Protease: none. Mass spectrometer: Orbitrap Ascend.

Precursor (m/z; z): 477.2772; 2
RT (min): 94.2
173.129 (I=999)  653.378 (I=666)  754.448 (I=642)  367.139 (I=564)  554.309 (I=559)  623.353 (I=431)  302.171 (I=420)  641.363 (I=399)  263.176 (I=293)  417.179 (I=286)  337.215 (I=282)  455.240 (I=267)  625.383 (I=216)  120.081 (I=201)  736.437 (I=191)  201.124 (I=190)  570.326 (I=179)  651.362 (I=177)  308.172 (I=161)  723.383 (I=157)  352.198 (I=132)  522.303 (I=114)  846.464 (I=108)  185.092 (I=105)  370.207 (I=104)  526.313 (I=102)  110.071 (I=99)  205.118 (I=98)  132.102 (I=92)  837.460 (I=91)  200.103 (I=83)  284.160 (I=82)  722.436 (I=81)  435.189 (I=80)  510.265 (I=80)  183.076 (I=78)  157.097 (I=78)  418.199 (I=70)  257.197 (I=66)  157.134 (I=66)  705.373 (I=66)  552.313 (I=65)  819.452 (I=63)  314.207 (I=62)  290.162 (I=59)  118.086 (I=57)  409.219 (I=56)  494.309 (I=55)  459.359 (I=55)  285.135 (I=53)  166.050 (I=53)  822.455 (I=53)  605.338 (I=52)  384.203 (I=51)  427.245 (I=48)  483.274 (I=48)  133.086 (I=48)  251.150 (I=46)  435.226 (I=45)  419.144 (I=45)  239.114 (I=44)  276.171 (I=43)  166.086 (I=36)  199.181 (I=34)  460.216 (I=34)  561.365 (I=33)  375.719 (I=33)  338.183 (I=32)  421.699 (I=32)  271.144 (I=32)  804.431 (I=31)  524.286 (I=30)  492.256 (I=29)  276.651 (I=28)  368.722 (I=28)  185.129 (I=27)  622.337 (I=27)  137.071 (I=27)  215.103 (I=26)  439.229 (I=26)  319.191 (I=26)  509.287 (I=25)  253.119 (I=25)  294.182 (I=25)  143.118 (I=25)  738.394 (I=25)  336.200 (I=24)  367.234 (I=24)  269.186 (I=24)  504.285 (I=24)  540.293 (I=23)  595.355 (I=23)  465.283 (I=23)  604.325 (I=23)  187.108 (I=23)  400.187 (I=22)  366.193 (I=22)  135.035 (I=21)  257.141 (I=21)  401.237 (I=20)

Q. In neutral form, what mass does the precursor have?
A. 952.540 Da = 2 × (m/z − 1.00728).

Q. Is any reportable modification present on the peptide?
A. No, none.

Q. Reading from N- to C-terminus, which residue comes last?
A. Leucine or isoleucine, symbol L/I.

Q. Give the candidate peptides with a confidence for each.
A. AQFKFTVL
P(correct): 95%
Could also be: none

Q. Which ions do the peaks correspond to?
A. {"132.102": "y1", "754.448": "y6", "200.103": "b2", "622.337": "b5", "723.383": "b6", "822.455": "b7", "314.207": "y3-H2O", "736.437": "y6-H2O", "368.722": "y6-H2O++", "183.076": "b2-NH3", "604.325": "b5-H2O", "705.373": "b6-H2O", "804.431": "b7-H2O", "120.081": "immonium F"}
Probably mixed in: GLHFVVPSV (2+), giving y1 118.086, y2 205.118, y3 302.171, b3 308.172, y4 401.237, b4 455.240, b5 554.309, b6 653.378, b8 837.460